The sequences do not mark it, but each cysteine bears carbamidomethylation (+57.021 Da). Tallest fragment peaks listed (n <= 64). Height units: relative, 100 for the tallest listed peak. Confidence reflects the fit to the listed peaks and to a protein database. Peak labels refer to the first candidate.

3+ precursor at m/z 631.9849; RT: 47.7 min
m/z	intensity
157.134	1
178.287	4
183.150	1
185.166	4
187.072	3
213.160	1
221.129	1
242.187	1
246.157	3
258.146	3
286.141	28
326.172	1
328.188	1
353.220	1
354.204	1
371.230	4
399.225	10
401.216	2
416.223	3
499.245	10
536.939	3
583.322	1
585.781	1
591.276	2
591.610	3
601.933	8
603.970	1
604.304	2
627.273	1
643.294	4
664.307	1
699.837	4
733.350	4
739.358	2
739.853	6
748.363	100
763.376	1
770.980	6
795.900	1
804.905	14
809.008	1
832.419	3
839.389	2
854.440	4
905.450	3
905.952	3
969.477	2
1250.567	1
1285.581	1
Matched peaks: 246.157 y2 +AR, 733.350 y6, 832.419 y7 +V, 969.477 y8 +H, 585.781 y10^2+ +SN, 1285.581 y11 +D, 643.294 y11^2+, 699.837 y12^2+ +L, 748.363 y13^2+ +P, 804.905 y14^2+ +L, 536.939 y14^3+, 854.440 y15^2+ +V, 187.072 b2 +AD, 286.141 b3 +V, 399.225 b4 +L, 739.358 y13-H2O^2+, 739.853 y13-NH3^2+, 795.900 y14-H2O^2+, 258.146 a3, 371.230 a4, 185.166 VL-CO internal, 213.160 VL internal, 326.172 PLD internal, 328.188 DVL internal, 664.307 PLDSNH internal
Match: ADVLPLDSNHVNTE(me)EAR
Confidence: 45%
Other contenders: ADVLPLDSNHVNTEE(me)AR, probability 45%
Positional isomers that this scan does not fully resolve.
Source protein: Aspartate--tRNA ligase (aspS, Q8XCI7)
Location: 105-121
Taxon: Escherichia coli
Measured neutral mass: 1892.933 Da

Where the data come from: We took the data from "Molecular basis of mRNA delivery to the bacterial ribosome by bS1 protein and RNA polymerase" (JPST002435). The sample under study is from Escherichia coli. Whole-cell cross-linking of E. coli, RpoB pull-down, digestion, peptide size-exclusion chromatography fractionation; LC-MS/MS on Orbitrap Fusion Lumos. Recorded for this sample: fraction: peptide SEC fraction 9. Protease: trypsin. Fragmentation by HCD; spectra measured on Orbitrap Fusion Lumos.